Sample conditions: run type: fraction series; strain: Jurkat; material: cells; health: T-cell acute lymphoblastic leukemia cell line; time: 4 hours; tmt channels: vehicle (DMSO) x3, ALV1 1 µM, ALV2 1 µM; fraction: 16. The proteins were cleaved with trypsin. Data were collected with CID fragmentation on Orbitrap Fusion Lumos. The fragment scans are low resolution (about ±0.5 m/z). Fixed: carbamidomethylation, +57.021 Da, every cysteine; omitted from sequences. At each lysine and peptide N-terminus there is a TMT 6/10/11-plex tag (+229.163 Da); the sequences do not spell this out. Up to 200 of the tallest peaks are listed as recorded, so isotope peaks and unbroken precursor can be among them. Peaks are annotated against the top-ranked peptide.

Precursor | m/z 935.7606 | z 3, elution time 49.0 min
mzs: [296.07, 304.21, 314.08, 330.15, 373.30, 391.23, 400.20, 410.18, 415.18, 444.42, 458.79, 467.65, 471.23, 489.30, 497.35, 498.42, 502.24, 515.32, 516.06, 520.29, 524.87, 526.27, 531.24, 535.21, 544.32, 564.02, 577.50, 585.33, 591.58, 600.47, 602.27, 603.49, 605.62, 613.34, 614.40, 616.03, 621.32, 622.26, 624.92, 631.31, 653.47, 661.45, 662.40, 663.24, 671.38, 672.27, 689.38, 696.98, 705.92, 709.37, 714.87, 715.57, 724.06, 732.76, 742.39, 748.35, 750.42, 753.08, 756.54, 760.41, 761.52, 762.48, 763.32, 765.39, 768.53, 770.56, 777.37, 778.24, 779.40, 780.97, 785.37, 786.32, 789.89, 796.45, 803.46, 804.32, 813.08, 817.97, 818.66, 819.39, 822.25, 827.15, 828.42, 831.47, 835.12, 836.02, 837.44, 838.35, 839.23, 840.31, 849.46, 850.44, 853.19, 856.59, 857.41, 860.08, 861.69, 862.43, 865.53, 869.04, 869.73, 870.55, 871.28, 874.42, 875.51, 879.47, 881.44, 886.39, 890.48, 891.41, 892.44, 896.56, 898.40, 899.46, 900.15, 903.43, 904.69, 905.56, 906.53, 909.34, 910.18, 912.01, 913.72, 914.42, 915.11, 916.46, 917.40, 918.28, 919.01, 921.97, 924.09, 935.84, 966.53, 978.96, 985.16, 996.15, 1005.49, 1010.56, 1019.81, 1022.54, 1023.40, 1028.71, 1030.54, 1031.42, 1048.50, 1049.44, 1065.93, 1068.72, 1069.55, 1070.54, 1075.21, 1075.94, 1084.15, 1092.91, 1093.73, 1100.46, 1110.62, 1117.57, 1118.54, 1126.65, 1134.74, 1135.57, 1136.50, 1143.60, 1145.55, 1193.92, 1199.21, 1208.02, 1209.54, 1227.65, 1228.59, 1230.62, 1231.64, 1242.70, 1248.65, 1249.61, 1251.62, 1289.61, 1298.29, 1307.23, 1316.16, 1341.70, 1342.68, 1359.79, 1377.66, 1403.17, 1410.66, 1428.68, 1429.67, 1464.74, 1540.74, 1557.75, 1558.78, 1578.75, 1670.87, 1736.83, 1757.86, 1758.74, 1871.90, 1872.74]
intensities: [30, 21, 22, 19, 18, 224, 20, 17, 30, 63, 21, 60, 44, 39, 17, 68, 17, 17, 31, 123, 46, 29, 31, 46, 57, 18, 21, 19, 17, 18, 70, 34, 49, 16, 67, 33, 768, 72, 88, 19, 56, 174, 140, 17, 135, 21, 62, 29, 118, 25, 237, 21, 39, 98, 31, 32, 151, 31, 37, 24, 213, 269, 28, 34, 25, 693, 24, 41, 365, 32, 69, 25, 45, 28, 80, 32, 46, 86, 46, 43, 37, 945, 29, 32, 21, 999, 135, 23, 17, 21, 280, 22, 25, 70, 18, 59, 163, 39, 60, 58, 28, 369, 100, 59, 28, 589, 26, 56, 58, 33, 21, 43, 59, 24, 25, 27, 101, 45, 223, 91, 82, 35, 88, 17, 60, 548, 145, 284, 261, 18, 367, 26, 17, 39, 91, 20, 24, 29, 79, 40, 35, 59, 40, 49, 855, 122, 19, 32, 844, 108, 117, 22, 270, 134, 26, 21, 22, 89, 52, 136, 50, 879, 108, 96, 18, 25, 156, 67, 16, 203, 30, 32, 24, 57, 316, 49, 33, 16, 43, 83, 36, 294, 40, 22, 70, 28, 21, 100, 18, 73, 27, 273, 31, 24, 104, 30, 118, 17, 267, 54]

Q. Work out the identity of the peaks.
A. y2 at 304.21 | y3 at 391.23 | b3 at 498.42 | y4 at 520.29 | y5 at 621.32 | y5 isotope at 622.26 | y11^2+ at 624.92 | b4 at 661.45 | b11^2+ at 671.38 | y12^2+ at 689.38 | b12-H2O^2+ at 705.92 | b12^2+ at 714.87 | y13^2+ at 732.76 | y6 at 750.42 | b5 at 762.48 | b5 isotope at 763.32 | b13-H2O^2+ at 770.56 | b13^2+ at 779.40 | y14^2+ at 789.89 | y7-H2O at 819.39 | b14-H2O^2+ at 827.15 | b14^2+ at 836.02 | y7 at 837.44 | y7 isotope at 838.35 | b6 at 849.46 | b6 isotope at 850.44 | y16^2+ at 869.04 | b15-H2O^2+ at 870.55 | b15^2+ at 879.47 | b7 at 906.53 | y8-H2O at 916.46 | y18^2+ at 978.96 | b17^2+ at 985.16 | y19^2+ at 1022.54 | y9 at 1048.50 | y9 isotope at 1049.44 | b8 at 1069.55 | b8 isotope at 1070.54 | b19-H2O^2+ at 1084.15 | b19^2+ at 1092.91 | y10-H2O at 1117.57 | b9 at 1126.65 | y10 at 1135.57 | y10 isotope at 1136.50 | b20^2+ at 1143.60 | b21-H2O^2+ at 1199.21 | b10 at 1227.65 | b10 isotope at 1228.59 | y11-H2O at 1230.62 | y11 at 1248.65 | y11 isotope at 1249.61 | b23-H2O^2+ at 1307.23 | b11 at 1341.70 | b11 isotope at 1342.68 | y12 at 1377.66 | b12 at 1428.68 | b12 isotope at 1429.67 | y13 at 1464.74 | b13 at 1557.75 | b13 isotope at 1558.78 | y14 at 1578.75 | b14 at 1670.87 | y16 at 1736.83 | b15 at 1757.86 | b15 isotope at 1758.74 | b16 at 1871.90 | b16 isotope at 1872.74

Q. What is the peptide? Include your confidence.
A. GPNYTSGYGTNSELSNPSETESER - 0.99

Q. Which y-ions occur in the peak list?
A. y2, y3, y4, y5, y6, y7, y9, y10, y11, y12, y13, y14, y16, y18 and y19.

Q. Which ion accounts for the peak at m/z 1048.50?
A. The peak at m/z 1048.50 is the ion y9, which here means the last 9 residues (NPSETESER), charge 1+.